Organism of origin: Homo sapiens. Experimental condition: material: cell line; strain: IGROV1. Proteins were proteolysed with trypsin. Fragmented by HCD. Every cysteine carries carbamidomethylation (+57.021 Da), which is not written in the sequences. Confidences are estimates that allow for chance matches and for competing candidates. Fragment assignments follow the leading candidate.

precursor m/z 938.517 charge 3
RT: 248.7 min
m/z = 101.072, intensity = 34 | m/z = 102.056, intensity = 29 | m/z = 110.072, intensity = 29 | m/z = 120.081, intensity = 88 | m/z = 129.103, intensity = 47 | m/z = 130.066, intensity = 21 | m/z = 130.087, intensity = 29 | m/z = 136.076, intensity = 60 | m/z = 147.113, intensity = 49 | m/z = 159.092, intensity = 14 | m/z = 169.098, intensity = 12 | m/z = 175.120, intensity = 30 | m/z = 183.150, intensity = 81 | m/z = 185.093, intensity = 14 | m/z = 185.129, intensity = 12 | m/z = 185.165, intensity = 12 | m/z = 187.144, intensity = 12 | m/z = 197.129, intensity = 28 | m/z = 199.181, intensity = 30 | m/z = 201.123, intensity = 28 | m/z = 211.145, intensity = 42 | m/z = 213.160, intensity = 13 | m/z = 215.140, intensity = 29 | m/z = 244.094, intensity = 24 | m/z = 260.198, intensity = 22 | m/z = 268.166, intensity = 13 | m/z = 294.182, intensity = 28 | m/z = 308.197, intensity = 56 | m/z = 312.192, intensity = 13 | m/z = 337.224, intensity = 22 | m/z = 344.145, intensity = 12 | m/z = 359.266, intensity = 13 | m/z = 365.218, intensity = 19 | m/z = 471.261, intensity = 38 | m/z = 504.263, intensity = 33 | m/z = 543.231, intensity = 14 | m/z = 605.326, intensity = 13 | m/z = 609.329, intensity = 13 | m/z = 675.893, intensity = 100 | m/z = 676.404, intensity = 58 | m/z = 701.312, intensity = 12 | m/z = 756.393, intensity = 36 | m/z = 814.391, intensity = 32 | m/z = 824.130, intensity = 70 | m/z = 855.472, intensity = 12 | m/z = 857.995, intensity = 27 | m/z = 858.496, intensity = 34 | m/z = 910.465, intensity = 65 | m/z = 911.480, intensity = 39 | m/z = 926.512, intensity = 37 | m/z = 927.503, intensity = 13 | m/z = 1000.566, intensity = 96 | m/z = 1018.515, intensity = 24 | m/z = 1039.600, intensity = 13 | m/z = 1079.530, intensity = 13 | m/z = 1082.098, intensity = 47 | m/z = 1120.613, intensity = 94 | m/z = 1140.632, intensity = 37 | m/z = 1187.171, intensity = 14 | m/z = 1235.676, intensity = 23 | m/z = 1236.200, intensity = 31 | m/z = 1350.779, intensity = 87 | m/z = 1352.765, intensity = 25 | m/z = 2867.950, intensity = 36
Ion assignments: 147.113 y1 | 260.198 y2 | 359.266 y3 | 855.472 y7 | 926.512 y8 | 1039.600 y9 | 1140.632 y10 | 1350.779 y12 | 675.893 y12++ | 857.995 y16++ | 1000.566 y19++ | 1082.098 y20++ | 1187.171 y22++ | 1235.676 y23++ | 824.130 y23+++ | 344.145 b3 | 814.391 b7 | 129.103 y1-H2O | 130.087 y1-NH3 | 268.166 GPI internal | 294.182 PIT-H2O internal | 308.197 IPP internal | 312.192 PIT internal | 365.218 PGPI internal | 471.261 PPIY internal | 102.056 immonium E | 110.072 immonium H | 136.076 immonium Y | 858.496 y16++ iso1
Candidate: DDIPPIYPTSPGPIPITLAMEHVVLK
Estimated confidence: 0.99
PTMs: none | Calculated monoisotopic mass: 2812.5085 Da | Intensity explained: 51% | Cleavages seen: 13 of 25 | Species: Homo sapiens | Residues whose order the peaks leave open: D1-I3, P5-I6, P8-S10, P11-I14, P15-I16, M20-V23